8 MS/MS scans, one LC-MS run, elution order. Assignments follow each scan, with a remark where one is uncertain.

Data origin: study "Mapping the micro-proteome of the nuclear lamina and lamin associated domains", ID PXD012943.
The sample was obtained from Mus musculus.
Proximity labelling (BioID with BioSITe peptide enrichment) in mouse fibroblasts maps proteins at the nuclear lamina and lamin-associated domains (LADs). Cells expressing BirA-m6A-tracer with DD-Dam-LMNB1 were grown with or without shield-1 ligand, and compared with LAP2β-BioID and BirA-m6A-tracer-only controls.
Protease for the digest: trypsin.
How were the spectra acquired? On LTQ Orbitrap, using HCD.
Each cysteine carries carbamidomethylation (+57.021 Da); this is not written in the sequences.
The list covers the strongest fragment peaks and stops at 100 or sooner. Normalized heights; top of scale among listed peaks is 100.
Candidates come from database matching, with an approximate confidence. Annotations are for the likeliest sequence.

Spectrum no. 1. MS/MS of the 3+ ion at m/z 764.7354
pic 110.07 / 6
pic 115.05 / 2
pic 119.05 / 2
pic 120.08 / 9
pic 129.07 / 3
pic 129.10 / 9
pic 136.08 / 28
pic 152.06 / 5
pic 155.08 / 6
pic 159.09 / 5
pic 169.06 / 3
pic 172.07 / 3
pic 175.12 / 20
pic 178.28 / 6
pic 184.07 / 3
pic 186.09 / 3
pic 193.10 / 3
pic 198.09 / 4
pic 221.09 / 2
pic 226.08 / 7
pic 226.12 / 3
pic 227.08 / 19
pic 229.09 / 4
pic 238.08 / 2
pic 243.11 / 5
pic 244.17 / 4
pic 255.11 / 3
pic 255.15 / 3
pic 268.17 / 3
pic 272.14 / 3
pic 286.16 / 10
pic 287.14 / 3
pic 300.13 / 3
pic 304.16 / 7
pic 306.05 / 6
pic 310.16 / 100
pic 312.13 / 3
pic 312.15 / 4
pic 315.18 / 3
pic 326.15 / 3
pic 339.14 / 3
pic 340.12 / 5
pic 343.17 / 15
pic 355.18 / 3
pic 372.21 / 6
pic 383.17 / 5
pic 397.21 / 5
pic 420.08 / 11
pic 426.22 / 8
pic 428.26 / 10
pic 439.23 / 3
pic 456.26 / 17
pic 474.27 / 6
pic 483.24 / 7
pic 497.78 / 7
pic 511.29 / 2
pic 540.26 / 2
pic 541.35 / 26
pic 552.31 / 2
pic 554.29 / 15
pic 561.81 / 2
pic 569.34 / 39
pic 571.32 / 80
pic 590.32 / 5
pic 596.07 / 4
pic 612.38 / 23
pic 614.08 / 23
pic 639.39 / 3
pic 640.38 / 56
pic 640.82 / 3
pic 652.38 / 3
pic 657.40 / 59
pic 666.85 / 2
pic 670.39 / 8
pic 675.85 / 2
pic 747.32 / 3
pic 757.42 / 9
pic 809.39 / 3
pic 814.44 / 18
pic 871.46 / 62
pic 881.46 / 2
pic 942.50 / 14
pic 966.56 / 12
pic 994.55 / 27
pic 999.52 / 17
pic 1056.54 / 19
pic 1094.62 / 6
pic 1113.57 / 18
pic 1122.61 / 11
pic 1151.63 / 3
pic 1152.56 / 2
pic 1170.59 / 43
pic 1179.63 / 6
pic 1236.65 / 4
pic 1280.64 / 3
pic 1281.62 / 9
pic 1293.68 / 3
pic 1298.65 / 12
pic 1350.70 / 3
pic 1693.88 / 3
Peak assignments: 175.12 = y(1), 304.16 = y(2), 474.27 = y(4), 571.32 = y(5), 286.16 = y(5)++, 670.39 = y(6), 757.42 = y(7), 814.44 = y(8), 871.46 = y(9), 942.50 = y(10), 999.52 = y(11), 1056.54 = y(12), 1113.57 = y(13), 1170.59 = y(14), 1298.65 = y(15), 343.17 = b(3), 456.26 = b(4), 569.34 = b(5), 640.38 = b(6), 994.55 = b(7), 497.78 = b(7)++, 1122.61 = b(8), 561.81 = b(8)++, 1179.63 = b(9), 590.32 = b(9)++, 1236.65 = b(10), 1293.68 = b(11), 1350.70 = b(12), 675.85 = b(12)++, 287.14 = y(2)-NH3, 554.29 = y(5)-NH3, 652.38 = y(6)-H2O, 1280.64 = y(15)-H2O, 1281.62 = y(15)-NH3, 640.82 = y(15)-H2O++, 326.15 = b(3)-NH3, 439.23 = b(4)-NH3, 552.31 = b(5)-NH3, 666.85 = b(12)-H2O++, 315.18 = a(3), 428.26 = a(4), 541.35 = a(5), 612.38 = a(6), 966.56 = a(7), 1094.62 = a(8), 1151.63 = a(9), 115.05 = int(GG), 129.07 = int(GA), 155.08 = int(PG), 172.07 = int(GGG), 186.09 = int(QG), 229.09 = int(GGGG), 243.11 = int(QGG), 268.17 = int(PGI), 300.13 = int(QGGG), 397.21 = int(PGIE), 426.22 = int(AK[Biotin]), 483.24 = int(K[Biotin]Q), 540.26 = int(K[Biotin]QG)
Suggested sequence: RGEIIAK[Biotin]QGGGGAGGSVPGIER
Confidence in the match: 90%
Molecular formula: C96H162N32O31S | From protein: Heterogeneous nuclear ribonucleoprotein M (Hnrnpm, Q9D0E1) | Protein positions: 381-402

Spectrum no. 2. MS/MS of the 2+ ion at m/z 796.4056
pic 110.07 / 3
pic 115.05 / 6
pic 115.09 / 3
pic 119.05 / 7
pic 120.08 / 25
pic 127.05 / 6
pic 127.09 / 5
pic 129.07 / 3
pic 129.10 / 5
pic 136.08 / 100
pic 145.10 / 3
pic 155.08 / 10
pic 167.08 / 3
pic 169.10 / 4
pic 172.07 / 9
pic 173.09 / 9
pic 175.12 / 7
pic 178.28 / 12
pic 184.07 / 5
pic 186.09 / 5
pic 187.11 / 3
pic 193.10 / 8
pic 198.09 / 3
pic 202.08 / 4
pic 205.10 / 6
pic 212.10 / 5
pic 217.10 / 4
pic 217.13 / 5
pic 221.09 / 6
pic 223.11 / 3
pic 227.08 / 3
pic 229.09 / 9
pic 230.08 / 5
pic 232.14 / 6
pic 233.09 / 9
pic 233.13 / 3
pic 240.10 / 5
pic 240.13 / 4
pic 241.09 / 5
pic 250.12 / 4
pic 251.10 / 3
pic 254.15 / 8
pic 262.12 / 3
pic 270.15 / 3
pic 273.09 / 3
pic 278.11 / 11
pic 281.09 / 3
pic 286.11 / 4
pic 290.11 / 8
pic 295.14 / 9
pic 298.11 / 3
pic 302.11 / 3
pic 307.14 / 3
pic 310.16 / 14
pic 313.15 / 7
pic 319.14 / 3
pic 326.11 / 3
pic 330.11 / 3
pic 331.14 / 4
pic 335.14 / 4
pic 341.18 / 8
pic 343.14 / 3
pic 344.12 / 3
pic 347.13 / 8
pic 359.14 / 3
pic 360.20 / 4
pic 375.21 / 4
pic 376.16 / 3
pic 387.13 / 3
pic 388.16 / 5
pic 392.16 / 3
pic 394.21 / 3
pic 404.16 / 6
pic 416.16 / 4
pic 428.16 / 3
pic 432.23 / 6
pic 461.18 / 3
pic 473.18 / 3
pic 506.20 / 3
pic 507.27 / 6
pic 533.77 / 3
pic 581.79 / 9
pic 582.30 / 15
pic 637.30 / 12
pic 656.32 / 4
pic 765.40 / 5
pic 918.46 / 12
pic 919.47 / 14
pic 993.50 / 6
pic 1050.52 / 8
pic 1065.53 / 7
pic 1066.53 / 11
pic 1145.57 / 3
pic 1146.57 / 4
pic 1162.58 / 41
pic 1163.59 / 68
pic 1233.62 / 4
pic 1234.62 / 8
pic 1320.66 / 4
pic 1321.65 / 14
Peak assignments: 175.12 = y(1), 232.14 = y(2), 360.20 = y(3), 507.27 = y(4), 918.46 = y(6), 1065.53 = y(7), 1162.58 = y(8), 581.79 = y(8)++, 1233.62 = y(9), 1320.66 = y(10), 173.09 = b(2), 155.08 = b(2)-H2O, 254.15 = b(3)-H2O, 341.18 = b(4)-H2O, 145.10 = a(2), 656.32 = int(PFGK[Biotin]), 120.08 = F immonium, 919.47 = y(6) isotope
Suggested sequence: ATVSAPFGK[Biotin]FQGR
Confidence in the match: 90%
Molecular formula: C72H110N20O19S | From protein: Plectin (Plec, Q9QXS1) | Protein positions: 3052-3064

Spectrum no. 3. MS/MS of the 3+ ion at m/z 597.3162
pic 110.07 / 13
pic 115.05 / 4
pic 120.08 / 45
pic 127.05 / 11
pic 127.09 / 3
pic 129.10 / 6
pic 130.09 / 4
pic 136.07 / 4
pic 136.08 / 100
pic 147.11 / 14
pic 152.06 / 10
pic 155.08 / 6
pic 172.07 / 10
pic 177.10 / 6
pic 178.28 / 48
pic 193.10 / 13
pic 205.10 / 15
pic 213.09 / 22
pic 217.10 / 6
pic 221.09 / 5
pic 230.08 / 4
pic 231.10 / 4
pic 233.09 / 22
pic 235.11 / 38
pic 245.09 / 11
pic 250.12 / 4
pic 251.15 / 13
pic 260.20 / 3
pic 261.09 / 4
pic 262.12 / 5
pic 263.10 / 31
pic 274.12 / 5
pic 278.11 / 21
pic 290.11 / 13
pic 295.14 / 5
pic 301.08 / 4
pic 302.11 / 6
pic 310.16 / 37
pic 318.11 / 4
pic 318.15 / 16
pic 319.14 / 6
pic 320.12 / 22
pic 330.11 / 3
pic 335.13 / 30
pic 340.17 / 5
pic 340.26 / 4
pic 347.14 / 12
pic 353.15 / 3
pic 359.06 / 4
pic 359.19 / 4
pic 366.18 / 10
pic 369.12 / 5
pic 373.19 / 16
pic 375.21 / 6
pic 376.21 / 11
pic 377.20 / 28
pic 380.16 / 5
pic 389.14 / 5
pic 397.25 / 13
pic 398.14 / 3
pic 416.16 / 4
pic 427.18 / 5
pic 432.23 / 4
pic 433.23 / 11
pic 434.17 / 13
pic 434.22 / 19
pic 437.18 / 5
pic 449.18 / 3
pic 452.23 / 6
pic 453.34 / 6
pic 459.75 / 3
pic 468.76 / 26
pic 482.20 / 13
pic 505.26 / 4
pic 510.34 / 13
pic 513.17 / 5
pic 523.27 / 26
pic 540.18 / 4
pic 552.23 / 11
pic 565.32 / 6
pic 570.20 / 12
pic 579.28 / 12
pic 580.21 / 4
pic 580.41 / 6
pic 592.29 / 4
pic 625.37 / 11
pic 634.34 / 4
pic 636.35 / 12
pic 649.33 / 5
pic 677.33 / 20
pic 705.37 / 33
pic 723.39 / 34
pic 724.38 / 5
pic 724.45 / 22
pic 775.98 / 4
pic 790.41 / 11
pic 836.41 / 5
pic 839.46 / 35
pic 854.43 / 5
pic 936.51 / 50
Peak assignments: 147.11 = y(1), 260.20 = y(2), 397.25 = y(3), 510.34 = y(4), 625.37 = y(5), 839.46 = y(7), 936.51 = y(8), 468.76 = y(8)++, 634.34 = y(11)++, 523.27 = b(3), 636.35 = b(4), 723.39 = b(5), 854.43 = b(6), 129.10 = y(1)-H2O, 130.09 = y(1)-NH3, 459.75 = y(8)-H2O++, 505.26 = b(3)-H2O, 705.37 = b(5)-H2O, 836.41 = b(6)-H2O, 366.18 = int(DLH), 427.18 = int(PDVD), 565.32 = int(PK[Biotin]I), 677.33 = int(PDVDLH), 110.07 = H immonium
Suggested sequence: APK[Biotin]ISMPDVDLHLK
Confidence in the match: 70%

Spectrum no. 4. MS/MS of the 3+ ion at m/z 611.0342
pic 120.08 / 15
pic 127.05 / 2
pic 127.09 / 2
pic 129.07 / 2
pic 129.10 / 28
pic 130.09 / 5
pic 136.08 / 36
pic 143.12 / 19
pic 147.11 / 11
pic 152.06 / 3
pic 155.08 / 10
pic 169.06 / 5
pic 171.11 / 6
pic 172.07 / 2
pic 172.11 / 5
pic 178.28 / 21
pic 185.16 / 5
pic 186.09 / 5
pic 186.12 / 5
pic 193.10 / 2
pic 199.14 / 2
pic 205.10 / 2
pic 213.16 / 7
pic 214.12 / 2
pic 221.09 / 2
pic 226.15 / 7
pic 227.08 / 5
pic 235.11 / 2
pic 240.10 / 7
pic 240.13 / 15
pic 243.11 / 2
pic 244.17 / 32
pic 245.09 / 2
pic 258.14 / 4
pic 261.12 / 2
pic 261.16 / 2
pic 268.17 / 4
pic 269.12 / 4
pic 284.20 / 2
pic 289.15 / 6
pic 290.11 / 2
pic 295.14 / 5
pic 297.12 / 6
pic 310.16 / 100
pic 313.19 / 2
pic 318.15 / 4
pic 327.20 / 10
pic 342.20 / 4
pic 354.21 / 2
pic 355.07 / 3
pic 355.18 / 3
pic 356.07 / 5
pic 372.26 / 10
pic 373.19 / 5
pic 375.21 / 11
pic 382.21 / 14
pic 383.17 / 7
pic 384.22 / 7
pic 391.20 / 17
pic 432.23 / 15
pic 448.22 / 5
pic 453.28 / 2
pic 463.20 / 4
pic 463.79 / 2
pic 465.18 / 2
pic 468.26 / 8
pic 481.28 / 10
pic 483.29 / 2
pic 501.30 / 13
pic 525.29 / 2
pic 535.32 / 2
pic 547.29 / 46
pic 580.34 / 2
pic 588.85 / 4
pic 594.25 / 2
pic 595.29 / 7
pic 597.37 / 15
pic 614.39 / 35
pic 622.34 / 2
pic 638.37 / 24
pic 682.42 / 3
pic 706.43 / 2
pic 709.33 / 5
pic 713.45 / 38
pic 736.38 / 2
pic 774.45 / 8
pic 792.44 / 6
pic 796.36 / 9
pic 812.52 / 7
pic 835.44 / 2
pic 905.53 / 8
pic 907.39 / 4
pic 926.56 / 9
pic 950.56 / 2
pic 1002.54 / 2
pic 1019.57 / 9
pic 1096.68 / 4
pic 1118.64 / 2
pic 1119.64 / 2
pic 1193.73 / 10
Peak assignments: 147.11 = y(1), 244.17 = y(2), 372.26 = y(3), 501.30 = y(4), 614.39 = y(5), 713.45 = y(6), 812.52 = y(7), 926.56 = y(8), 463.79 = y(8)++, 1096.68 = y(10), 1193.73 = y(11), 597.37 = y(11)++, 774.45 = y(12)++, 171.11 = b(2), 284.20 = b(3), 638.37 = b(4), 792.44 = b(6), 905.53 = b(7), 1019.57 = b(8), 1118.64 = b(9), 129.10 = y(1)-H2O, 130.09 = y(1)-NH3, 226.15 = y(2)-H2O, 483.29 = y(4)-H2O, 588.85 = y(11)-NH3++, 1002.54 = b(8)-NH3, 143.12 = a(2), 268.17 = int(PGL), 313.19 = int(NVV), 327.20 = int(LNV), 342.20 = int(VLE), 382.21 = int(PGLN), 384.22 = int(GLNV), 481.28 = int(PGLNV), 580.34 = int(PGLNVV), 622.34 = int(LK[Biotin]PG), 1119.64 = b(9) isotope
Suggested sequence: GLLK[Biotin]PGLNVVLEKPK
Confidence in the match: 90%
Molecular formula: C85H147N21O21S | From protein: Probable rRNA-processing protein EBP2 (Ebna1bp2, Q9D903) | Protein positions: 30-44

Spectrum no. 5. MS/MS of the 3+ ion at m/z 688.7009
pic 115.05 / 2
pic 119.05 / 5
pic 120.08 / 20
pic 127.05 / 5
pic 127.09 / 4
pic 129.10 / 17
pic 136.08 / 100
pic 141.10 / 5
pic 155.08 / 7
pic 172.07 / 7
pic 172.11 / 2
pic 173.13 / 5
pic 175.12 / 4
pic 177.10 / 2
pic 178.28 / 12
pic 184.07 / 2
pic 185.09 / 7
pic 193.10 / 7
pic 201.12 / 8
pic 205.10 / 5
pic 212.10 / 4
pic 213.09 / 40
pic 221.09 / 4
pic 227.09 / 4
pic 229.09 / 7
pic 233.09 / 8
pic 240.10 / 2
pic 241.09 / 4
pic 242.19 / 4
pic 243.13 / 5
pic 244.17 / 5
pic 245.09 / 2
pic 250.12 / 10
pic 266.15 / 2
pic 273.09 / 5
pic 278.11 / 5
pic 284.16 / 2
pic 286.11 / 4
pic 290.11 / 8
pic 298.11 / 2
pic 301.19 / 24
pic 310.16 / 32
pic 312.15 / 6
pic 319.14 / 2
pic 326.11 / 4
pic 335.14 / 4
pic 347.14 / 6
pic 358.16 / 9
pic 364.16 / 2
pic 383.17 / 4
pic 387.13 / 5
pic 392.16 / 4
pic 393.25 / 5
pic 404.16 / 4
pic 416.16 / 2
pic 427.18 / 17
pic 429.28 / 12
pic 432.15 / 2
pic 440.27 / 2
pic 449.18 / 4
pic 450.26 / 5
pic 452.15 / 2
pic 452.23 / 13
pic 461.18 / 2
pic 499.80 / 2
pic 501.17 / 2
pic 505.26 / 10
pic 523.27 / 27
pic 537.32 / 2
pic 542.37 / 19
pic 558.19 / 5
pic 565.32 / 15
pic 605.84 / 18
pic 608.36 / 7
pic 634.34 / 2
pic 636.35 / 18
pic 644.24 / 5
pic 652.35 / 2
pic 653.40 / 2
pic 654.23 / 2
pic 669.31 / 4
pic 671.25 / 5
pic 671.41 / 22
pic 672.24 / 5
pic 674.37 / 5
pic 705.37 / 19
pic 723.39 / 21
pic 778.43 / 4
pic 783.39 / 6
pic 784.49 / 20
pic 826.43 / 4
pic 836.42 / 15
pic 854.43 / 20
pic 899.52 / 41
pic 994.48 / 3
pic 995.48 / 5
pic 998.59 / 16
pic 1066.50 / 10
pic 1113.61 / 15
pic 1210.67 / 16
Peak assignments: 244.17 = y(2), 301.19 = y(3), 429.28 = y(4), 542.37 = y(5), 671.41 = y(6), 784.49 = y(7), 899.52 = y(8), 450.26 = y(8)++, 998.59 = y(9), 499.80 = y(9)++, 1113.61 = y(10), 1210.67 = y(11), 605.84 = y(11)++, 523.27 = b(3), 636.35 = b(4), 723.39 = b(5), 854.43 = b(6), 1066.50 = b(8), 129.10 = y(1)-H2O, 284.16 = y(3)-NH3, 653.40 = y(6)-H2O, 505.26 = b(3)-H2O, 705.37 = b(5)-H2O, 836.42 = b(6)-H2O, 141.10 = a(2), 608.36 = a(4), 826.43 = a(6), 312.15 = int(PDV), 358.16 = int(DLE), 427.18 = int(PDVD), 565.32 = int(PK[Biotin]I), 652.35 = int(PK[Biotin]IS), 669.31 = int(PDVDLE), 783.39 = int(PK[Biotin]ISM)
Suggested sequence: APK[Biotin]ISMPDVDLELKGPK
Confidence in the match: 75%

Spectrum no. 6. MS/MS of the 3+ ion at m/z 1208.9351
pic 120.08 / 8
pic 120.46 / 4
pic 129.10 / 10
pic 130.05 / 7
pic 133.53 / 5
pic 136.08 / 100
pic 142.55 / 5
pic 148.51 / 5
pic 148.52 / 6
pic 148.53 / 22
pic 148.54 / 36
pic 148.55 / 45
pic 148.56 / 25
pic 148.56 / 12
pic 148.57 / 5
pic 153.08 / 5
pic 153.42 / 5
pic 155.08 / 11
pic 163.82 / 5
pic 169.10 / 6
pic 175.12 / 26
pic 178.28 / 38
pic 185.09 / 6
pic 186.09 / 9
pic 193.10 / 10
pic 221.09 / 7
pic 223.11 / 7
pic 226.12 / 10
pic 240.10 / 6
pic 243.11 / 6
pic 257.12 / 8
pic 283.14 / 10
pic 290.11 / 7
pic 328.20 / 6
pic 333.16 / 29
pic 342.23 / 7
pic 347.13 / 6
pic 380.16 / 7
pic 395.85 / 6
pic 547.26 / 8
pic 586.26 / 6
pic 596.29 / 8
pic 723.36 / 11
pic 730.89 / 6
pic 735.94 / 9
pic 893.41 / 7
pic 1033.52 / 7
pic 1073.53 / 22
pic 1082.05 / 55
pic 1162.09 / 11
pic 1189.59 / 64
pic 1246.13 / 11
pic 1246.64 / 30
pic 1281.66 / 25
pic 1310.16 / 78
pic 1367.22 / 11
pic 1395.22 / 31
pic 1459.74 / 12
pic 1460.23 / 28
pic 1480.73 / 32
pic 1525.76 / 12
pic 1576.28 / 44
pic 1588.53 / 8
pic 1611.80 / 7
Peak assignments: 175.12 = y(1), 1480.73 = y(12), 1033.52 = y(17)++, 1082.05 = y(18)++, 1189.59 = y(21)++, 1246.13 = y(22)++, 1281.66 = y(23)++, 1310.16 = y(24)++, 1395.22 = y(26)++, 1459.74 = y(27)++, 333.16 = b(3), 723.36 = y(4)-NH3, 1073.53 = y(18)-NH3++, 226.12 = int(APG), 257.12 = int(GQA), 283.14 = int(APN), 120.08 = F immonium, 1246.64 = y(22)++ isotope
Suggested sequence: FGQAATMEGIGAIGGTPPAFNRPAPGAEFAPNK[Biotin]R
Confidence in the match: 30%

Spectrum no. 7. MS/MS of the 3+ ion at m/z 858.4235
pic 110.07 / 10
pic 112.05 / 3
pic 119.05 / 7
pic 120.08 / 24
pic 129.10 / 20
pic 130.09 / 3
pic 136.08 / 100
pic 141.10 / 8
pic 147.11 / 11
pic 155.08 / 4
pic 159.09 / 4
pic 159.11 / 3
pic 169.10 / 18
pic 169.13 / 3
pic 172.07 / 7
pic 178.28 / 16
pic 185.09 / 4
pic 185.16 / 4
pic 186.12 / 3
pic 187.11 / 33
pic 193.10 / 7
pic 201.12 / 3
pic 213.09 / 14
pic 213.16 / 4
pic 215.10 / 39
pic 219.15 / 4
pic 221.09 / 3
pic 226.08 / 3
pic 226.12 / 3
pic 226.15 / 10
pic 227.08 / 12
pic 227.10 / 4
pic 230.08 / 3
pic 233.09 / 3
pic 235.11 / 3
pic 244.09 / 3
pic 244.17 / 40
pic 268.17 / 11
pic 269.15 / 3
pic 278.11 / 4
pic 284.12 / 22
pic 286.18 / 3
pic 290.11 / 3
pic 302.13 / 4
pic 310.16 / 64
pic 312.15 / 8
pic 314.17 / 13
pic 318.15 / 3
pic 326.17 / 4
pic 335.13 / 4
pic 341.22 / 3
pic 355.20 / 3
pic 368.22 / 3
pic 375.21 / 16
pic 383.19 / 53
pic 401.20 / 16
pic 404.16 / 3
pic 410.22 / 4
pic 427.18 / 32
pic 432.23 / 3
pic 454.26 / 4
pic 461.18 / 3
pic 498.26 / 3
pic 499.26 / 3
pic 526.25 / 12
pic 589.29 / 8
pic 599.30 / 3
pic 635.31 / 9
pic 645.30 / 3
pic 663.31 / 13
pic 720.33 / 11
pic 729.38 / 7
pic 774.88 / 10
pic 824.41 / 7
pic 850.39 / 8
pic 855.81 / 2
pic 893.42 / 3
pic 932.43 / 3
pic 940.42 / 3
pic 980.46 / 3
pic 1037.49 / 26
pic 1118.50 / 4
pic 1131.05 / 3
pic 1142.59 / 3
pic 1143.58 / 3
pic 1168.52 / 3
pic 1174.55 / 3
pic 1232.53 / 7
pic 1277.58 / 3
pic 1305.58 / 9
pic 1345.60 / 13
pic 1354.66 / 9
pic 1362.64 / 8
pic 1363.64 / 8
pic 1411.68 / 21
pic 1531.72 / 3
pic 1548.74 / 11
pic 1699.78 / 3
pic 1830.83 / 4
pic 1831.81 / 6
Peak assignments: 147.11 = y(1), 244.17 = y(2), 375.21 = y(3), 729.38 = y(4), 1142.59 = y(7), 1354.66 = y(9), 1411.68 = y(10), 1548.74 = y(11), 774.88 = y(11)++, 824.41 = y(12)++, 1037.49 = y(16)++, 215.10 = b(2), 314.17 = b(3), 401.20 = b(4), 129.10 = y(1)-H2O, 130.09 = y(1)-NH3, 226.15 = y(2)-H2O, 1531.72 = y(11)-NH3, 980.46 = y(15)-NH3++, 383.19 = b(4)-H2O, 187.11 = a(2), 286.18 = a(3), 284.12 = int(DVS-H2O), 302.13 = int(DVS), 312.15 = int(VPD), 427.18 = int(PDVD), 526.25 = int(PDVDV), 599.30 = int(LK[Biotin]M), 663.31 = int(PDVDVH), 110.07 = H immonium, 159.09 = W immonium
Suggested sequence: VDVSVPDVDVHGPDWNLK[Biotin]MPK
Confidence in the match: 90%
Molecular formula: C115H177N29O34S2 | From protein: AHNAK nucleoprotein (Ahnak, E9Q616) | Protein positions: 979-999

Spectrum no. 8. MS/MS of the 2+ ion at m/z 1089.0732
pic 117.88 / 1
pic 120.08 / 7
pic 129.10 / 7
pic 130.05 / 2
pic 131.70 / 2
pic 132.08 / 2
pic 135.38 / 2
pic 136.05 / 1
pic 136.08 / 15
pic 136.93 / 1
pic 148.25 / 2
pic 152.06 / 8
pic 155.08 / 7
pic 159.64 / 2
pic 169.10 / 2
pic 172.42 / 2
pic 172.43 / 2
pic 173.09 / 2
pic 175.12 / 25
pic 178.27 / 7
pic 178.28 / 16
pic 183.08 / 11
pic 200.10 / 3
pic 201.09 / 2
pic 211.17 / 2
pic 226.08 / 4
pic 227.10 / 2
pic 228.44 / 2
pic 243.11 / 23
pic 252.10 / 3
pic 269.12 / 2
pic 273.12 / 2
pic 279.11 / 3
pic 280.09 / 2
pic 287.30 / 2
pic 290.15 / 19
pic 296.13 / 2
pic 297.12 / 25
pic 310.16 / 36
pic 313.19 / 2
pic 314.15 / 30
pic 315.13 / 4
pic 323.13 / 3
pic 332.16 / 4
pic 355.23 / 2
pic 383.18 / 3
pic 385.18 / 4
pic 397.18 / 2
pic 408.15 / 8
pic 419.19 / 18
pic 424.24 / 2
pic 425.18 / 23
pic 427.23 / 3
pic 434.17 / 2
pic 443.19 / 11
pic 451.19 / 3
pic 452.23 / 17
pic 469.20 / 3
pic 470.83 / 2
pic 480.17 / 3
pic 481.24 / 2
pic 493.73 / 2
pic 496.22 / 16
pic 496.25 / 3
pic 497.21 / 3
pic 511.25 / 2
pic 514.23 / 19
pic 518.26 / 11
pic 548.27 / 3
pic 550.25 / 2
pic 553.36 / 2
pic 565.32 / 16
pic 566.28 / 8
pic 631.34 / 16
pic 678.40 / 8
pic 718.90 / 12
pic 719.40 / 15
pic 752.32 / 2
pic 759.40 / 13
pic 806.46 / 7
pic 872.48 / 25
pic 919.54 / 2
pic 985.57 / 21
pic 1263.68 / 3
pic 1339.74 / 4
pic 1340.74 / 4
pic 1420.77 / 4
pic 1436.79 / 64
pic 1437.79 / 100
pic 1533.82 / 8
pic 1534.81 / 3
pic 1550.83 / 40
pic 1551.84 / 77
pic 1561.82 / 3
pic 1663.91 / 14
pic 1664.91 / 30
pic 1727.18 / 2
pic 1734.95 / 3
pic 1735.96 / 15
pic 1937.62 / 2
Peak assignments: 175.12 = y(1), 290.15 = y(2), 419.19 = y(3), 518.26 = y(4), 631.34 = y(5), 759.40 = y(6), 872.48 = y(7), 985.57 = y(8), 1339.74 = y(9), 1436.79 = y(10), 718.90 = y(10)++, 1550.83 = y(11), 1663.91 = y(12), 1734.95 = y(13), 201.09 = b(2), 315.13 = b(3), 443.19 = b(4), 514.23 = b(5), 273.12 = y(2)-NH3, 183.08 = b(2)-H2O, 297.12 = b(3)-H2O, 425.18 = b(4)-H2O, 496.22 = b(5)-H2O, 173.09 = a(2), 200.10 = int(QA), 243.11 = int(NQ), 313.19 = int(QAI), 314.15 = int(ANQ), 355.23 = int(LLQ), 385.18 = int(ANQA), 424.24 = int(PK[Biotin]-CO), 427.23 = int(NQAI), 452.23 = int(PK[Biotin]), 565.32 = int(PK[Biotin]L), 566.28 = int(NPK[Biotin]), 678.40 = int(PK[Biotin]LL), 806.46 = int(PK[Biotin]LLQ), 919.54 = int(PK[Biotin]LLQL), 719.40 = y(10)++ isotope, 1340.74 = y(9) isotope, 1437.79 = y(10) isotope
Suggested sequence: EANQAINPK[Biotin]LLQLVEDR
Confidence in the match: 90%
Molecular formula: C94H157N27O30S | From protein: Probable ATP-dependent RNA helicase DDX5 (Ddx5, Q61656) | Protein positions: 462-478